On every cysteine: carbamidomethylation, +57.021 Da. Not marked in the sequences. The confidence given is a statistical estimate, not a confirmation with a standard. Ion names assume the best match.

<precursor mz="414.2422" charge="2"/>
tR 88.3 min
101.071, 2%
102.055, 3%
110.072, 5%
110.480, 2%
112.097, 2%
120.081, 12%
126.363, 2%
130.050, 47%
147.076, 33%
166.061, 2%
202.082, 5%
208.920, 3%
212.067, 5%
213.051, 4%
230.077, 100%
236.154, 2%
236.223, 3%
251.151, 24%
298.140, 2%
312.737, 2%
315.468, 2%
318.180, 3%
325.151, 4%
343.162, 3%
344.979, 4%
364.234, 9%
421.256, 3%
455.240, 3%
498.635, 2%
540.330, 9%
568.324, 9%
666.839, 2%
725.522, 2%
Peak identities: 147.076 [y1], 251.151 [b2], 364.234 [b3], 421.256 [b4], 568.324 [b5], 130.050 [y1-NH3], 540.330 [a5], 318.180 [int LGF], 455.240 [int HLGF], 101.071 [imm(Q)], 110.072 [imm(H)], 120.081 [imm(F)]
First choice: LHLGFIQ
Conf.: probable, 95%
PTMs: none
Elemental formula: C40H62N10O9
Monoisotopic mass: 826.4701 Da
Backbone bonds with an ion: 5 of 6
Organism: Homo sapiens
Observed mass: 826.470 Da
Stretches of unproven order: L1-H2

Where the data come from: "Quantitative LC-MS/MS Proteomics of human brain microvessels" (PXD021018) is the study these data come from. Sample from Homo sapiens. Recorded for this sample: material: brain microvessels; extract: tryptic peptides (FASP). The sample was digested using trypsin. Measured on Q Exactive HF (HCD).